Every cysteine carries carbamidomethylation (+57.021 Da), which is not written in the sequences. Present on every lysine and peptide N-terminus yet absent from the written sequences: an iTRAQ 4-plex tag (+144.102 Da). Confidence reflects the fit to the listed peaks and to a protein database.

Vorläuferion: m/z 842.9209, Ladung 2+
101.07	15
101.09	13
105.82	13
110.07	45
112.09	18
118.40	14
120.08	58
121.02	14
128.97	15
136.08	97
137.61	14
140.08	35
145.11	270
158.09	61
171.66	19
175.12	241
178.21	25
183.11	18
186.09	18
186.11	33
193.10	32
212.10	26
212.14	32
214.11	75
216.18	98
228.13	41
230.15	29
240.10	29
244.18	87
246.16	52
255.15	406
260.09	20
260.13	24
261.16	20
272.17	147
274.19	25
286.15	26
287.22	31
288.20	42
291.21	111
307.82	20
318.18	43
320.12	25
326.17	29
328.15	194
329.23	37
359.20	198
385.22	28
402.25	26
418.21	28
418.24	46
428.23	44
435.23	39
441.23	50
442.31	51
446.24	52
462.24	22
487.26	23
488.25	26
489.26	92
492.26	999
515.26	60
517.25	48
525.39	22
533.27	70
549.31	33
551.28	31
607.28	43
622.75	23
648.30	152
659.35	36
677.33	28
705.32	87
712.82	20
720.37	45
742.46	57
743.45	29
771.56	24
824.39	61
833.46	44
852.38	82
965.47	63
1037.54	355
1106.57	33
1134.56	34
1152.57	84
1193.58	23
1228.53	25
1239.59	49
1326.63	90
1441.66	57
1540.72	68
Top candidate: VDSSN(deam)GFLIDGYPR
Assignment confidence: 99%
Also possible: none
PTMs: deamidation on N5 | Chemical formula: C72[13C]3H113N18[15N]O25 | Calculated monoisotopic mass: 1683.8226 Da | Precursor error: +2.8 ppm | Explained intensity: 70% | Source protein: Adenylate kinase isoenzyme 1 (Ak1, Q9R0Y5) | Position in protein: 84-97 | Organism: Mus musculus | Order taken from the database: none
Fragment ions:
* 492.26 = y(4)
* 255.15 = y(2)-17
* 1037.54 = y(9)
* 145.11 = intact tag
* 175.12 = y(1)
* 359.20 = b(2)
* 648.30 = b(5)
* 272.17 = y(2)
* 216.18 = a(1)
* 136.08 = Imm-Y
* 1326.63 = y(12)
* 705.32 = b(6)
* 244.18 = b(1)
* 1152.57 = y(10)
* 852.38 = b(7)
* 533.27 = b(4)
* 965.47 = b(8)
* 158.09 = y(1)-17
* 824.39 = a(7)
* 515.26 = b(4)-18
* 120.08 = Imm-F
* 1441.66 = y(13)
* 446.24 = b(3)
* 1239.59 = y(11)
* 418.24 = a(3)
* 720.37 = y(6)
* 833.46 = y(7)
* 428.23 = b(3)-18
* 607.28 = y(5)
* 318.18 = internal GFL
* 435.23 = y(3)
* 1134.56 = y(10)-18
* 418.21 = y(3)-17
* 320.12 = internal N(deam)GF
* 1193.58 = b(10)
* 712.82 = y(13)-17^2+
* 261.16 = internal FL
* 260.09 = internal SN(deam)G
* 112.09 = Imm-R-17

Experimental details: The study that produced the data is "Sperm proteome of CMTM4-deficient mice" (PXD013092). The biological source of the sample is Mus musculus. Sample conditions: material: sperm; itraq mix: Cmtm4 knockout and wild type. enzyme=trypsin. MS used: Q Exactive.